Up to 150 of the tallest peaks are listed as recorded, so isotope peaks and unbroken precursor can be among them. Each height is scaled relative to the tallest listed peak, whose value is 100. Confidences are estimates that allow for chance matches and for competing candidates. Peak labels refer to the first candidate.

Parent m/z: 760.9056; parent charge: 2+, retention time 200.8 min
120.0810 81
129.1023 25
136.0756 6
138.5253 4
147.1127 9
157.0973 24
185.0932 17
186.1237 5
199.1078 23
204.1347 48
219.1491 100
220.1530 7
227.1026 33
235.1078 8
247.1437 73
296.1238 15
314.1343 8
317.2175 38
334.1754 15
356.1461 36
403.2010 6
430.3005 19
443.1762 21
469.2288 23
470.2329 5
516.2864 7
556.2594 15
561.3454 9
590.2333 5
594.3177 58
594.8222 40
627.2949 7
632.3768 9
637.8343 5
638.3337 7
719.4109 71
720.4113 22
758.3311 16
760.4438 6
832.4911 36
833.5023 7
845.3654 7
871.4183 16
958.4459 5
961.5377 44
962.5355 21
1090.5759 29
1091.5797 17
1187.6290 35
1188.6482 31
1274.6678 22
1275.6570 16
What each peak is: 147.1127 (y1 +K) | 204.1347 (y2 +G) | 317.2175 (y3 +L) | 430.3005 (y4 +I) | 561.3454 (y5 +M) | 632.3768 (y6 +A) | 719.4109 (y7 +S) | 832.4911 (y8 +I) | 961.5377 (y9 +E) | 1090.5759 (y10 +E) | 1187.6290 (y11 +P) | 594.3177 (y11++) | 1274.6678 (y12 +S) | 637.8343 (y12++) | 247.1437 (b2 +VF) | 334.1754 (b3 +S) | 129.1023 (y1-H2O) | 186.1237 (y2-H2O) | 871.4183 (b8-H2O) | 219.1491 (a2) | 157.0973 (SP-CO internal) | 185.0932 (SP internal) | 199.1078 (PE-CO internal) | 227.1026 (PE internal) | 235.1078 (FS internal) | 296.1238 (SPE-H2O internal) | 314.1343 (SPE internal) | 356.1461 (PEE internal) | 403.2010 (ISAM internal) | 443.1762 (SPEE internal) | 469.2288 (PEEI internal) | 556.2594 (PEEIS internal) | 627.2949 (PEEISA internal) | 120.0810 (F immonium) | 220.1530 (a2 13C) | 470.2329 (PEEI internal 13C) | 594.8222 (y11++ 13C) | 638.3337 (y12++ 13C) | 720.4113 (y7 13C) | 962.5355 (y9 13C) | 1091.5797 (y10 13C)
Top hit: VFSPEEISAMILGK, 99%
Chemical formula: C69H113N15O21S
Precursor mass error: +0.7 ppm
Share of listed intensity explained: 91%
Cleavages seen: 12 of 13
Observed mass: 1519.797 Da

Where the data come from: Digested with trypsin. Which instrument? Q Exactive.